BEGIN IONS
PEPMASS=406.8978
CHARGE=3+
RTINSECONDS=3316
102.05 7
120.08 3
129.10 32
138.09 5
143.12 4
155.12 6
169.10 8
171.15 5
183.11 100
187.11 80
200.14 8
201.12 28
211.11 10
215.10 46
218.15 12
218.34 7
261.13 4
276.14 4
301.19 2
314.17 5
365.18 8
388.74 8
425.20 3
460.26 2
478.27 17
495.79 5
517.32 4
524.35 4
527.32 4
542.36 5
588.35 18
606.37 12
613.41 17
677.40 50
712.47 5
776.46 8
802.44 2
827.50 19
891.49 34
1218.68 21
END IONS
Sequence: EVVDVAKLM[+15.9949]KA
Confidence: 99%
Mods: oxidation on M9
Elemental formula: C53H95N13O17S
Precursor mass error: +2.1 ppm
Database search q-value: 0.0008
Source protein: Unconventional myosin-X (MYO10, Q9HD67)
Location: 2025-2035
Taxon: Homo sapiens
Fragment matches: 677.40 is y6; 891.49 is y8; 201.12 is a2; 1218.68 is parent; 827.50 is y8-CH4SO; 613.41 is y6-CH4SO; 478.27 is y4; 606.37 is y5; 218.15 is y2; 211.11 is b2-H2O; 776.46 is y7; 200.14 is y2-H2O; 388.74 is y7 2+; 365.18 is y3; 102.05 is a1; 712.47 is y7-CH4SO; 314.17 is internal VVD; 495.79 is y9 2+; 517.32 is internal KLM[+15.9949]K; 425.20 is b4-H2O; 301.19 is y3-CH4SO; 460.26 is y4-H2O

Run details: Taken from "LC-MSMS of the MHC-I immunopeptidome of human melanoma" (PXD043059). The sample was prepared from Homo sapiens. Experimental condition: extract: MHC class I immunoprecipitated peptides. Digestion protocol: none (no protease). Data were collected on orbitrap.